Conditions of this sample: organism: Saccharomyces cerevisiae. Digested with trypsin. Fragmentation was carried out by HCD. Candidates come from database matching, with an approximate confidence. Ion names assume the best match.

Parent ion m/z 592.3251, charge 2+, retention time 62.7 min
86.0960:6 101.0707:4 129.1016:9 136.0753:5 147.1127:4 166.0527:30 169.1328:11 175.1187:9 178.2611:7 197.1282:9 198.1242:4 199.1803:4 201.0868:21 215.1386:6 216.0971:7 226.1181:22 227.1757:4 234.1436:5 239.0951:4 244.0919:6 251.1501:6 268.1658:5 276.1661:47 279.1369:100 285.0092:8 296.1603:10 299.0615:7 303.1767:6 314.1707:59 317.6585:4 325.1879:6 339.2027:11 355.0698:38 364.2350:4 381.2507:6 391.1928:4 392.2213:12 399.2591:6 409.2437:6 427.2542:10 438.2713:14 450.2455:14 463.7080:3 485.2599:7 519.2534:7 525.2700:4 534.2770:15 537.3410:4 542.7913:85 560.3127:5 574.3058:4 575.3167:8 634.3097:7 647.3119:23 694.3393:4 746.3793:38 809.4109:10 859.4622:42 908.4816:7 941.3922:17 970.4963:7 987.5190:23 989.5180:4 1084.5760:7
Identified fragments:
m/z 175.1187: y1 +R
m/z 276.1661: y2 +T
m/z 391.1928: y3 +D
m/z 519.2534: y4 +Q
m/z 647.3119: y5 +Q
m/z 746.3793: y6 +V
m/z 859.4622: y7 +L
m/z 987.5190: y8 +Q
m/z 1084.5760: y9 +P
m/z 542.7913: y9^2
m/z 197.1282: b2 +VP
m/z 325.1879: b3 +Q
m/z 438.2713: b4 +L
m/z 537.3410: b5 +V
m/z 908.4816: b8 +QQD
m/z 970.4963: y8-NH3
m/z 485.2599: y8-H2O^2
m/z 534.2770: y9-NH3^2
m/z 169.1328: a2
m/z 198.1242: int PQ-CO
m/z 216.0971: int QD-CO
m/z 226.1181: int PQ
m/z 244.0919: int QD
m/z 339.2027: int PQL
m/z 86.0960: Imm-L/I
m/z 101.0707: Imm-Q
Possible identities:
- VPQLVQQDTR - 99%
Modifications: none | Theoretical neutral mass: 1182.6357 Da | Error: -0.0 ppm | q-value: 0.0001 | Stretches of unproven order: none